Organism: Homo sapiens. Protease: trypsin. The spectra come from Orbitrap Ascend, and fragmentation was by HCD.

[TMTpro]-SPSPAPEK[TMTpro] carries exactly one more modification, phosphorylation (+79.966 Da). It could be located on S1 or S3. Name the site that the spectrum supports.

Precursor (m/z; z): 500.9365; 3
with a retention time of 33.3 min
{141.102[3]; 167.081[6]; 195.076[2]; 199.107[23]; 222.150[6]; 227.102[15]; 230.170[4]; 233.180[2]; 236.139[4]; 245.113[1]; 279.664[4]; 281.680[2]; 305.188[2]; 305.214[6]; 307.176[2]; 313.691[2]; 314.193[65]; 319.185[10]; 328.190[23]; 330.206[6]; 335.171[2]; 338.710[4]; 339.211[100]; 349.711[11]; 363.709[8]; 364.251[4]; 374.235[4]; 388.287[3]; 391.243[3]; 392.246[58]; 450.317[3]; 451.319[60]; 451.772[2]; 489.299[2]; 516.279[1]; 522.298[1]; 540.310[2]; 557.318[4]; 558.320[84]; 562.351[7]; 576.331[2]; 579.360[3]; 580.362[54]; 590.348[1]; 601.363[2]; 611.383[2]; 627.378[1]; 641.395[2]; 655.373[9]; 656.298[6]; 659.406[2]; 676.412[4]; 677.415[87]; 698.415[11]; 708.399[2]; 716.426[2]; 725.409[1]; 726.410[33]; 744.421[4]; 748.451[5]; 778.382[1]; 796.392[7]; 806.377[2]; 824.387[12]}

Site: S3. Peptide: [TMTpro]-SPS[Phospho]PAPEK[TMTpro]. b1 at 392.246 and b2 at 489.299 will fit S3 but will not fit S1.

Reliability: 0.99
Identified fragments: 451.319 (y1), 580.362 (y2), 677.415 (y3), 339.211 (y3++), 748.451 (y4), 392.246 (b1), 489.299 (b2), 656.298 (b3), 824.387 (b5), 562.351 (y2-H2O), 281.680 (y2-H2O++), 659.406 (y3-H2O), 330.206 (y3-H2O++), 558.320 (b3-H3PO4), 655.373 (b4-H3PO4), 726.410 (b5-H3PO4), 806.377 (b5-H2O), 364.251 (a1), 796.392 (a5), 199.107 (int. PE-CO), 227.102 (int. PE), 305.214 (whole tag)